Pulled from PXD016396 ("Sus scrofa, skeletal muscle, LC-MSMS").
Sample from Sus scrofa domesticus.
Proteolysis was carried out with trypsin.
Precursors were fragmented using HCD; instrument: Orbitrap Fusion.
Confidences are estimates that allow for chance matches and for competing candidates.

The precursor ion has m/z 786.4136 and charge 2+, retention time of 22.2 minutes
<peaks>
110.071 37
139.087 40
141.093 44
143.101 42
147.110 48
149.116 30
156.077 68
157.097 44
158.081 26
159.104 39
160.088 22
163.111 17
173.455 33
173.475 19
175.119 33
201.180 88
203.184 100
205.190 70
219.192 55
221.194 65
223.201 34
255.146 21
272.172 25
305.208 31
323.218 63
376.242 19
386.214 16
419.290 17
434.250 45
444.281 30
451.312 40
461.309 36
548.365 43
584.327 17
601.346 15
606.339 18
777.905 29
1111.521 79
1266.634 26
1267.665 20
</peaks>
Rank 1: [iTRAQ8plex]-RPPEIC[Carbamidomethyl]ENPR, probability 0.90
Elemental formula: C59[13C]7H110N21[15N]O20S
Share of listed intensity explained: 15%
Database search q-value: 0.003
Precursor neutral mass: 1570.813 Da
Identified fragments: 175.12 y1 | 272.17 y2 | 386.21 y3 | 1111.52 y9 | 461.31 b1 | 255.15 y2-NH3 | 777.91 parent-NH3²⁺